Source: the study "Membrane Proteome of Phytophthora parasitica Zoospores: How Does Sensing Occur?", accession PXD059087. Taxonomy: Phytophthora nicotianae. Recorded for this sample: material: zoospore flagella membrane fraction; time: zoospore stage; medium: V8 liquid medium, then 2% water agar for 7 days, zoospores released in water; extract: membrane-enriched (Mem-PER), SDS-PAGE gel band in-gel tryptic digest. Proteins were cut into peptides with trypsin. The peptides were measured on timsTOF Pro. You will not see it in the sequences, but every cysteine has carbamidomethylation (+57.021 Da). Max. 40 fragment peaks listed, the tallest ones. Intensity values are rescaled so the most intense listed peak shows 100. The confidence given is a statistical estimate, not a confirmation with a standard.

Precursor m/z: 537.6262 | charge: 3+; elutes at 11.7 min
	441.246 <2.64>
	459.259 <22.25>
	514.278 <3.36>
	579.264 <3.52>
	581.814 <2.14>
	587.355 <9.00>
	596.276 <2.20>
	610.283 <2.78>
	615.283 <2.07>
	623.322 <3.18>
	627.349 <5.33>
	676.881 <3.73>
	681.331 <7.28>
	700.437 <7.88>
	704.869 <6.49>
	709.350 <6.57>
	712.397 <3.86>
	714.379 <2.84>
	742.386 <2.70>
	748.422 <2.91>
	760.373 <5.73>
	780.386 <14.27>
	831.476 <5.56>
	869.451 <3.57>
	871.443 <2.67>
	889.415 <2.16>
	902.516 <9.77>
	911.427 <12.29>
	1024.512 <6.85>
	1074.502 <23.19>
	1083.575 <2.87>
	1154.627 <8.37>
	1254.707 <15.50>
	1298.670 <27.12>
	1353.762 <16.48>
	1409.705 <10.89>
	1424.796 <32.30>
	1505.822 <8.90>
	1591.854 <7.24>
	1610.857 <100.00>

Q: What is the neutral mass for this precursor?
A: The neutral mass is 1609.857 Da, from (m/z − 1.00728) × 3.

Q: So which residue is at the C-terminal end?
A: K (lysine).

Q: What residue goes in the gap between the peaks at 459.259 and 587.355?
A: The step is 128.096; lysine (K) has residue mass 128.095 and matches it.

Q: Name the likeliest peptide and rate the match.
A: {"ALQHCVAMLKPGTGK": "99%"}

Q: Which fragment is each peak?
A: 441.246 -> y5-H2O; 459.259 -> y5; 587.355 -> y6; 610.283 -> b5; 700.437 -> y7; 704.869 -> y13-H2O²⁺; 709.350 -> b6; 780.386 -> b7; 831.476 -> y8; 902.516 -> y9; 911.427 -> b8; 1024.512 -> b9; 1298.670 -> y12; 1409.705 -> y13-NH3; 1610.857 -> parent

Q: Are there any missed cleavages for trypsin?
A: No missed sites.

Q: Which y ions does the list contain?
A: y5, y6, y7, y8, y9 and y12.

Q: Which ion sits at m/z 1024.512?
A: The peak at m/z 1024.512 is b9: the first 9 residues (ALQHCVAML), charge 1+.